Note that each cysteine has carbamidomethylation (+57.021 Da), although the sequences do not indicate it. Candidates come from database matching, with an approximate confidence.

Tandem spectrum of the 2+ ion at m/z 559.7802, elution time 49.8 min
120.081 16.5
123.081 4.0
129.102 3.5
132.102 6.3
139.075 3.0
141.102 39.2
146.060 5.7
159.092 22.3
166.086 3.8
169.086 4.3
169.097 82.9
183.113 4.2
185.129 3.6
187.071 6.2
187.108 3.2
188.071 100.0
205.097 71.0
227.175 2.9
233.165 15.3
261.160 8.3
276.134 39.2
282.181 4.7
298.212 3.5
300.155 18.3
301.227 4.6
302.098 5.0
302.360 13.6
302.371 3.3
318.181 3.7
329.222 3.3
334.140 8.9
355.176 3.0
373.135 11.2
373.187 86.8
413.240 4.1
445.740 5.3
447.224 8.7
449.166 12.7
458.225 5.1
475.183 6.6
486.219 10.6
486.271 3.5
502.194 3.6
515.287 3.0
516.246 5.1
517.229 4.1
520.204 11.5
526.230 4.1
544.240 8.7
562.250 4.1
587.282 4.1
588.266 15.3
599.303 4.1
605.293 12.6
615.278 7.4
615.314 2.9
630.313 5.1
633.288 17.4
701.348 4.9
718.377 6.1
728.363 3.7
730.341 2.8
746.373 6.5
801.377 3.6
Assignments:
- 205.097: y1
- 276.134: y2
- 373.187: y3
- 486.271: y4
- 801.377: y7
- 261.160: b2
- 318.181: b3
- 447.224: b4
- 562.250: b5
- 633.288: b6
- 746.373: b7
- 355.176: y3-H2O
- 544.240: b5-H2O
- 615.278: b6-H2O
- 728.363: b7-H2O
- 233.165: a2
- 605.293: a6
- 718.377: a7
- 141.102: internal PA-CO
- 169.097: internal PA
- 185.129: internal AI
- 187.071: internal GE
- 282.181: internal AIP
- 300.155: internal DAI
- 302.098: internal GED
- 334.140: internal FGE
- 373.135: internal GEDA
- 449.166: internal FGED
- 120.081: imm F
- 159.092: imm W
Candidates, best first:
1) LFGEDAIPAW | 99%
Chemical formula: C54H75N11O15 | Share of listed intensity explained: 67% | Backbone bonds with an ion: 8 of 9 | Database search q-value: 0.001

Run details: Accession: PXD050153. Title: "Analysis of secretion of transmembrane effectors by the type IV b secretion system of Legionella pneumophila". The sample is from Legionella pneumophila. The digestion used trypsin. Peptides were fragmented with HCD and the spectra were recorded on Q Exactive.